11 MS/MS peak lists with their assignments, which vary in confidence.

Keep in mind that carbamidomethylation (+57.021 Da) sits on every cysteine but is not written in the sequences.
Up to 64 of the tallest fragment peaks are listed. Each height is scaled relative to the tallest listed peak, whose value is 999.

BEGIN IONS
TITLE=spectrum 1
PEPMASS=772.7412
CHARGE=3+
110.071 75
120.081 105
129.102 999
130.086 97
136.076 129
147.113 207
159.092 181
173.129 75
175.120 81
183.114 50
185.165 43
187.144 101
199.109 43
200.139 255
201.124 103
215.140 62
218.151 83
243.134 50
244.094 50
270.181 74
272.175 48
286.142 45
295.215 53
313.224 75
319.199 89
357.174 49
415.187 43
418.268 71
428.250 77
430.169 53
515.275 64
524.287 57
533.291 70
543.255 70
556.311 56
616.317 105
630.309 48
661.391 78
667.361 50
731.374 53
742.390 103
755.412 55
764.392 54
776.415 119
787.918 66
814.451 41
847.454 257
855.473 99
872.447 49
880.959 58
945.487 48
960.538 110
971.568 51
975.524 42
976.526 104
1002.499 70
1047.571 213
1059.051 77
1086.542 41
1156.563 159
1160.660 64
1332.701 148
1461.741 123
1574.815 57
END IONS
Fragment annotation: 147.113 = y1+, 218.151 = y2+, 319.199 = y3+, 418.268 = y4+, 533.291 = y5+, 661.391 = y6+, 776.415 = y7+, 847.454 = y8+, 960.538 = y9+, 1047.571 = y10+, 524.287 = y10++, 1160.660 = y11+, 1332.701 = y13+, 1461.741 = y14+, 731.374 = y14++, 1574.815 = y15+, 787.918 = y15++, 880.959 = y16++, 1002.499 = y19++, 1059.051 = y20++, 200.139 = b2+, 313.224 = b3+, 428.250 = b4+, 556.311 = b6+, 742.390 = b7+, 855.473 = b8+, 1156.563 = b11+, 129.102 = y1-H2O+, 130.086 = y1-NH3+, 201.124 = y2-NH3+, 872.447 = y16-NH3++, 183.114 = b2-NH3+, 295.215 = b3-H2O+, 215.140 = LE-CO internal, 243.134 = LE internal, 244.094 = DGA internal, 286.142 = LDG internal, 357.174 = LDGA internal, 159.092 = imm. W
Potential peptides:
* AKLDGAWLEGDLSLADKDVTAK, probability 99%
Mods: none
Theoretical neutral mass: 2315.2009 Da
Intensity explained: 74%
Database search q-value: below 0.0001

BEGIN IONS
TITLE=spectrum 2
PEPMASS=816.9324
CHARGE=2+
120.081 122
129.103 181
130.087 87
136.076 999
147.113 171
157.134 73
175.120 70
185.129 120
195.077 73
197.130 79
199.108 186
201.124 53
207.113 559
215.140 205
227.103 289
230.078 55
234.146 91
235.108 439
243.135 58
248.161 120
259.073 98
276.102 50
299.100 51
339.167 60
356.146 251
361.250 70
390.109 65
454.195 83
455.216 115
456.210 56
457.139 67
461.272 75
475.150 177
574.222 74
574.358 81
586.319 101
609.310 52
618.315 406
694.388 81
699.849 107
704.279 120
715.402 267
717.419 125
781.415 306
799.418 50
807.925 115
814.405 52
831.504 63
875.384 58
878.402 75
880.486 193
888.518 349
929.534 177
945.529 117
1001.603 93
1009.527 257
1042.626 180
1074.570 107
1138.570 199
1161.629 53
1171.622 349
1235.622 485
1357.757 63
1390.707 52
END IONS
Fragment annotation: 147.113 = y1+, 715.402 = y7+, 929.534 = y9+, 1042.626 = y10+, 1357.757 = y13+, 276.102 = b2+, 129.103 = y1-H2O+, 130.087 = y1-NH3+, 799.418 = y8-NH3+, 259.073 = b2-NH3+, 475.150 = b4-NH3+, 574.222 = b5-NH3+, 807.925 = precursor-H2O++
Potential peptides:
* QM[Oxidation]TDVLLTPATDALK, probability 90%
Mods: oxidation on M2
Theoretical neutral mass: 1631.8440 Da
Intensity explained: 17%
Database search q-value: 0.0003

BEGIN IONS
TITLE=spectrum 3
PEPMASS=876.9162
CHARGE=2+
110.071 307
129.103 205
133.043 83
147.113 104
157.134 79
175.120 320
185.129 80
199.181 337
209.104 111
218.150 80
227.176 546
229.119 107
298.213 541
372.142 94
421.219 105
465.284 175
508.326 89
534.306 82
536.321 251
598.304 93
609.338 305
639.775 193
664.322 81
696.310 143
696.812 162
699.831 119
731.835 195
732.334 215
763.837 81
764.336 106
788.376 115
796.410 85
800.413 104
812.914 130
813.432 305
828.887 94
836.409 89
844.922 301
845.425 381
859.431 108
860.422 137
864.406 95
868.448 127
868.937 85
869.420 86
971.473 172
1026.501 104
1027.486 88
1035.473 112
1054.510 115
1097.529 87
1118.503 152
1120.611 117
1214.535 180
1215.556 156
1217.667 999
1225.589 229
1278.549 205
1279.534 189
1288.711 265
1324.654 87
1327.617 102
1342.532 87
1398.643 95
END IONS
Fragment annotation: 175.120 = y1+, 598.304 = y4+, 864.406 = y6+, 1035.473 = y8+, 1342.532 = y10+, 763.837 = y12++, 227.176 = b2+, 298.213 = b3+, 421.219 = y3-CH4SO+, 534.306 = y4-CH4SO+, 800.413 = y6-CH4SO+, 971.473 = y8-CH4SO+, 1118.503 = y9-CH4SO+, 731.835 = y12-CH4SO++, 199.181 = a2+, 844.922 = precursor-CH4SO++, 110.071 = imm. H, 133.043 = imm. C(cam), 732.334 = y12-CH4SO++ 13C, 764.336 = y12++ 13C, 845.425 = precursor-CH4SO++ 13C
Potential peptides:
* ILALCM[Oxidation]GNHELYM[Oxidation]R, probability 99%
Mods: oxidation on M6 and oxidation on M13
Theoretical neutral mass: 1751.8157 Da
Intensity explained: 40%
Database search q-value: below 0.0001

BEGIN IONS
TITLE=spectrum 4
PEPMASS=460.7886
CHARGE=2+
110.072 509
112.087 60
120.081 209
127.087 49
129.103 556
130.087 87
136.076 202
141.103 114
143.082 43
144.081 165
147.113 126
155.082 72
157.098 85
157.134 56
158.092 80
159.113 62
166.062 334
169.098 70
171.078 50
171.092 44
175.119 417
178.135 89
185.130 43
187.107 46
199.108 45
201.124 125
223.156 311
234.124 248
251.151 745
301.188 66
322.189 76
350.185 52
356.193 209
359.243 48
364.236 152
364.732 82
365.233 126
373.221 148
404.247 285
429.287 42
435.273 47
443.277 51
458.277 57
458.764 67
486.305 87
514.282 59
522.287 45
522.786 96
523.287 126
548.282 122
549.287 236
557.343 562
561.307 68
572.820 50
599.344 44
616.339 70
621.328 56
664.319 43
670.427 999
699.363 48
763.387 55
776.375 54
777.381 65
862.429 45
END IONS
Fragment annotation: 175.119 = y1+, 373.221 = y3+, 486.305 = y4+, 557.343 = y5+, 670.427 = y6+, 404.247 = y7++, 251.151 = b2+, 364.236 = b3+, 435.273 = b4+, 158.092 = y1-NH3+, 356.193 = y3-NH3+, 364.732 = b7-H2O++, 223.156 = a2+, 157.134 = LA-CO internal, 185.130 = LA internal, 199.108 = PT internal, 322.189 = HLA internal, 110.072 = imm. H, 112.087 = imm. R-NH3
Potential peptides:
* LHLAIPTR, probability 99%
Mods: none
Theoretical neutral mass: 919.5603 Da
Intensity explained: 52%
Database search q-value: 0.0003

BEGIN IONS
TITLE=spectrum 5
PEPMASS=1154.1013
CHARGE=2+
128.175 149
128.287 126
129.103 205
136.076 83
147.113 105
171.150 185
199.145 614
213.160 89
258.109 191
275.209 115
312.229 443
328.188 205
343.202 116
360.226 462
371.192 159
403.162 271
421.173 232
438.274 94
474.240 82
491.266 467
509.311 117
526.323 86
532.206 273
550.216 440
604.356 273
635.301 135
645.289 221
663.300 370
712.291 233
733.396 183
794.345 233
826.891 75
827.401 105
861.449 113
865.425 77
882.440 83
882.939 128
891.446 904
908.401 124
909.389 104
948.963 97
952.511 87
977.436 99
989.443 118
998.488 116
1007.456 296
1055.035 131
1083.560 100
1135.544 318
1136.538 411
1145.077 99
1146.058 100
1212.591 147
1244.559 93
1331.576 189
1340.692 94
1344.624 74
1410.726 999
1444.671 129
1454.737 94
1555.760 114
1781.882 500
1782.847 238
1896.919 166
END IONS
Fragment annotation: 147.113 = y1+, 275.209 = y2+, 438.274 = y3+, 509.311 = y4+, 952.511 = y8+, 1083.560 = y9+, 1212.591 = y10+, 1340.692 = y11+, 1454.737 = y12+, 1781.882 = y15+, 891.446 = y15++, 1896.919 = y16+, 948.963 = y16++, 998.488 = y17++, 1055.035 = y18++, 199.145 = b2+, 312.229 = b3+, 526.323 = b5+, 129.103 = y1-H2O+, 882.440 = y15-H2O++, 882.939 = y15-NH3++, 171.150 = a2+, 328.188 = IVD internal, 136.076 = imm. Y
Potential peptides:
* VVIVDPETNKEMSVQEAYKK, probability 99%
Mods: none
Theoretical neutral mass: 2306.1828 Da
Intensity explained: 36%
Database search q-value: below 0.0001

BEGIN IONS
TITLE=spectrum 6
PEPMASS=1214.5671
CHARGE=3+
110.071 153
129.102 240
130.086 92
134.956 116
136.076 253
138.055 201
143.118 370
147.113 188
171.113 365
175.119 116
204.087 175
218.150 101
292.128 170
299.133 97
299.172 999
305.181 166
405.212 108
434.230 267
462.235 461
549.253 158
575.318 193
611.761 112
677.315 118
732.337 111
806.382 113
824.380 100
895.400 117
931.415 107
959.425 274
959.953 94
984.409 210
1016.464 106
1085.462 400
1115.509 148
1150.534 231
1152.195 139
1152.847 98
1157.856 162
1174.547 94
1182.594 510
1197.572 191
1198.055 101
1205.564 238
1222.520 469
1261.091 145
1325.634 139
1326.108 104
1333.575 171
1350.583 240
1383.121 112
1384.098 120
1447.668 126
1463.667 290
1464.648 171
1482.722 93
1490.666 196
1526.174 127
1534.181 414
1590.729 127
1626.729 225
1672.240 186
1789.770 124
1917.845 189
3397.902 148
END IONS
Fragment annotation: 147.113 = y1+, 218.150 = y2+, 305.181 = y3+, 434.230 = y4+, 549.253 = y5+, 677.315 = y6+, 824.380 = y7+, 984.409 = y8+, 1085.462 = y9+, 1222.520 = y10+, 611.761 = y10++, 1350.583 = y11+, 1463.667 = y12+, 732.337 = y12++, 1626.729 = y13+, 1789.770 = y14+, 895.400 = y14++, 1917.845 = y16+, 959.425 = y16++, 1115.509 = y19++, 1261.091 = y21++, 1325.634 = y22++, 1383.121 = y23++, 1490.666 = y25++, 1534.181 = y26++, 1590.729 = y27++, 1672.240 = y28++, 171.113 = b2+, 299.172 = b3+, 462.235 = b4+, 575.318 = b5+, 806.382 = b14++, 129.102 = y1-H2O+, 130.086 = y1-NH3+, 143.118 = a2+, 292.128 = QY internal, 405.212 = QYL internal, 110.071 = imm. H, 136.076 = imm. Y
Potential peptides:
* AVQYLSSQDEKYQAIGAYYIQHTCFQDESAK, probability 99%
Mods: only the fixed ones
Theoretical neutral mass: 3640.6780 Da
Intensity explained: 70%
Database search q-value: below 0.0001

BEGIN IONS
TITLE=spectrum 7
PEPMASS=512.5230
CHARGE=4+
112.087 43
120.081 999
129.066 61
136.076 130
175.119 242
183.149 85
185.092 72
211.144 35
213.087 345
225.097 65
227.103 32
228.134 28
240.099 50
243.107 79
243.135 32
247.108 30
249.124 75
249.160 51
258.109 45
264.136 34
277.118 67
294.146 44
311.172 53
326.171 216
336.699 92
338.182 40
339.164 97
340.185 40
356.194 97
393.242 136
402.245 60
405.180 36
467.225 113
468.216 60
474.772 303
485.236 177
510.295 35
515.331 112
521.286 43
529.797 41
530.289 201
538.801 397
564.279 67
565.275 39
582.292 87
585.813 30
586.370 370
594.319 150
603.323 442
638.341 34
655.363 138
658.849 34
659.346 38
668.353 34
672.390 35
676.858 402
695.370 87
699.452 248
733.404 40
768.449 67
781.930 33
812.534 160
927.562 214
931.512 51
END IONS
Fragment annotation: 175.119 = y1+, 672.390 = y5+, 336.699 = y5++, 393.242 = y6++, 474.772 = y7++, 538.801 = y8++, 603.323 = y9++, 676.858 = y10++, 733.404 = y11++, 781.930 = y12++, 243.107 = b2+, 356.194 = b3+, 485.236 = b4+, 582.292 = b5+, 695.370 = b6+, 655.363 = y5-NH3+, 768.449 = y6-NH3+, 931.512 = y7-NH3+, 530.289 = y8-NH3++, 594.319 = y9-H2O++, 225.097 = b2-H2O+, 338.182 = b3-H2O+, 339.164 = b3-NH3+, 467.225 = b4-H2O+, 564.279 = b5-H2O+, 183.149 = PL-CO internal, 211.144 = PL internal, 227.103 = EP internal, 228.134 = NL internal, 240.099 = EQ-H2O internal, 243.135 = LE internal, 249.124 = FE-CO internal, 258.109 = EQ internal, 277.118 = FE internal, 340.185 = LEP internal, 405.180 = FEQ internal, 112.087 = imm. R-NH3, 120.081 = imm. F, 136.076 = imm. Y
Potential peptides:
* QNLEPLFEQYINNLRR, probability 99%
Mods: none
Theoretical neutral mass: 2046.0647 Da
Intensity explained: 68%
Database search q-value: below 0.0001

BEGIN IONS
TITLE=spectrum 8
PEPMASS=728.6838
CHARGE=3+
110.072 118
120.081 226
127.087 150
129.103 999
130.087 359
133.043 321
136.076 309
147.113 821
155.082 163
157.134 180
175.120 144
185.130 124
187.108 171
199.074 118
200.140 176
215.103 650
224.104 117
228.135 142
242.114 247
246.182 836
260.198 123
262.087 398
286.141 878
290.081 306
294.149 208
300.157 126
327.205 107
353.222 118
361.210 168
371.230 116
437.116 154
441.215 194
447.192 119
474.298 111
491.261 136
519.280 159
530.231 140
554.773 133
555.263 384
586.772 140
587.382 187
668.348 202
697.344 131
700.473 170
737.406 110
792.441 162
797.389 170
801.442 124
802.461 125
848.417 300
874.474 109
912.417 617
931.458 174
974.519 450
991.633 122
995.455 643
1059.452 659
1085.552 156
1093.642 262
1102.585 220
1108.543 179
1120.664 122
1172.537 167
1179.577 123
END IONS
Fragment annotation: 147.113 = y1+, 246.182 = y2+, 361.210 = y3+, 474.298 = y4+, 587.382 = y5+, 700.473 = y6+, 991.633 = y8+, 1120.664 = y9+, 874.474 = y14++, 290.081 = b2+, 437.116 = b3+, 912.417 = b14++, 129.103 = y1-H2O+, 130.087 = y1-NH3+, 737.406 = y12-NH3++, 801.442 = y13-NH3++, 133.043 = a1+, 262.087 = a2+, 136.076 = imm. Y
Potential peptides:
* CEM[Oxidation]EQQNQEYKILLDVK, probability 99%
Mods: oxidation on M3
Theoretical neutral mass: 2183.0239 Da
Intensity explained: 39%
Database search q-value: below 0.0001

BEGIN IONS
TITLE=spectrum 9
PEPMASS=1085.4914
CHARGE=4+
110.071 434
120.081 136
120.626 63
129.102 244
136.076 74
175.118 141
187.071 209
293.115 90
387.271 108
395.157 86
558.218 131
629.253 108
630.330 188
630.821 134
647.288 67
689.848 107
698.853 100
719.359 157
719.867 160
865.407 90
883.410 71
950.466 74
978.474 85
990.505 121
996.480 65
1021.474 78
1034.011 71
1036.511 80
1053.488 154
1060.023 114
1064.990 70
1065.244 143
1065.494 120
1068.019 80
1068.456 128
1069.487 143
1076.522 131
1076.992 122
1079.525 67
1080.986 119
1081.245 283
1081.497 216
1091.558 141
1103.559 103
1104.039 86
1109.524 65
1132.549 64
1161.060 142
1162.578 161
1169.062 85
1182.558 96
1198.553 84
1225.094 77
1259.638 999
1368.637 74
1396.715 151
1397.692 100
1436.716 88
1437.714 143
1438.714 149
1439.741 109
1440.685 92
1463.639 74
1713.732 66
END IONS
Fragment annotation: 175.118 = y1+, 387.271 = y3+, 990.505 = y9+, 1091.558 = y10+, 1162.578 = y11+, 1259.638 = y12+, 630.330 = y12++, 1396.715 = y13+, 698.853 = y13++, 1060.023 = y19++, 1103.559 = y20++, 1161.060 = y21++, 1225.094 = y22++, 1198.553 = y31+++, 883.410 = b8+, 996.480 = b9+, 689.848 = y13-H2O++, 395.157 = b4-H2O+, 558.218 = b5-H2O+, 629.253 = b6-H2O+, 978.474 = b9-H2O+, 1079.525 = b10-CH4SO+, 1463.639 = b25-NH3++, 1080.986 = precursor-H2O++++, 1081.245 = precursor-NH3++++, 187.071 = GE internal, 293.115 = EY internal, 110.071 = imm. H, 120.081 = imm. F, 136.076 = imm. Y, 1081.497 = precursor-NH3++++ 13C
Potential peptides:
* EPGEYAVHIM[Oxidation]CDDEDIKDSPYMAFIHPATGGYNPDLVR, probability 75%
* EPGEYAVHIMCDDEDIKDSPYM[Oxidation]AFIHPATGGYNPDLVR, probability 15%

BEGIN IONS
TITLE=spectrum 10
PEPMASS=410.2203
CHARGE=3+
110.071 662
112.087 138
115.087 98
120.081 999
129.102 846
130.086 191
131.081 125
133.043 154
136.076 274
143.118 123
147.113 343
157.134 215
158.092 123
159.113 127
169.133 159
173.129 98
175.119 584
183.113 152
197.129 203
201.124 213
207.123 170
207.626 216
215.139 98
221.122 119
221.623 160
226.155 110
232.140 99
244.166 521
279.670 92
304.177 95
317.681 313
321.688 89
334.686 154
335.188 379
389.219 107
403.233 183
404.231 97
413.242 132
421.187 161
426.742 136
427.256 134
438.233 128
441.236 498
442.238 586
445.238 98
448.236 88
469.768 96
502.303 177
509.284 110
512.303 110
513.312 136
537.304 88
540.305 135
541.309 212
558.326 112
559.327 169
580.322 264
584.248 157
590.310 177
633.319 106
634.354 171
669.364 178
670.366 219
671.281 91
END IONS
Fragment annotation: 175.119 = y1+, 403.233 = y3+, 502.303 = y4+, 509.284 = b5+, 580.322 = b6+, 158.092 = y1-NH3+, 112.087 = imm. R-NH3
Potential peptides:
* SPRPAAM[Oxidation]VLDR, probability 90%
Mods: oxidation on M7
Theoretical neutral mass: 1227.6394 Da
Intensity explained: 12%
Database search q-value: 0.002

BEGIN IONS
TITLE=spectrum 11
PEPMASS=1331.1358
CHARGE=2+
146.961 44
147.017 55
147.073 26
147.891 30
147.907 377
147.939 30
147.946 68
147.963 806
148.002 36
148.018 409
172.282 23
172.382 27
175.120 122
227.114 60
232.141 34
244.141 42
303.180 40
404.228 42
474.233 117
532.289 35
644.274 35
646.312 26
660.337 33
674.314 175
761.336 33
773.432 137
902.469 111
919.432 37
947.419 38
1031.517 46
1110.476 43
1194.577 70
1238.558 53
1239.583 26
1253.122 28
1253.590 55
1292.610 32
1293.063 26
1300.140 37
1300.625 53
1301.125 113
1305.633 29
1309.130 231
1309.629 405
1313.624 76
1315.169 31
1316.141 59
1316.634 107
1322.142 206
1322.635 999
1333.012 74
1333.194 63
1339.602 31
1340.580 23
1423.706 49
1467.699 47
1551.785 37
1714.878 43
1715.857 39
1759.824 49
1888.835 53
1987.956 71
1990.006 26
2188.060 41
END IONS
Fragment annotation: 175.120 = y1+, 232.141 = y2+, 303.180 = y3+, 404.228 = y4+, 532.289 = y5+, 660.337 = y6+, 773.432 = y7+, 902.469 = y8+, 1031.517 = y9+, 1194.577 = y10+, 1423.706 = y12+, 1551.785 = y13+, 1987.956 = y16+, 2188.060 = y18+, 244.141 = b2+, 474.233 = b4+, 674.314 = b6+, 761.336 = b7+, 947.419 = b8+, 1110.476 = b9+, 1238.558 = b10+, 1339.602 = b11+, 1467.699 = b12+, 1759.824 = b14+, 1888.835 = b15+, 1305.633 = y11-NH3+, 227.114 = b2-NH3+, 919.432 = a8+, 1322.142 = precursor-H2O++, 1322.635 = precursor-NH3++
Potential peptides:
* SRTEAESWYQTKYEELQQTAGR, probability 99%
Mods: none
Theoretical neutral mass: 2660.2467 Da
Intensity explained: 45%
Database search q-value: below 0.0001

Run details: The biological material was derived from Homo sapiens. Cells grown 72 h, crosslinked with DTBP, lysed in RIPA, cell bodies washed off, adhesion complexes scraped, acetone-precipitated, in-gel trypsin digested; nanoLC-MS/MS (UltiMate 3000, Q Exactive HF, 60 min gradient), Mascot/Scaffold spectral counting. The enzyme used for digestion was trypsin. Instrument used: Q Exactive HF.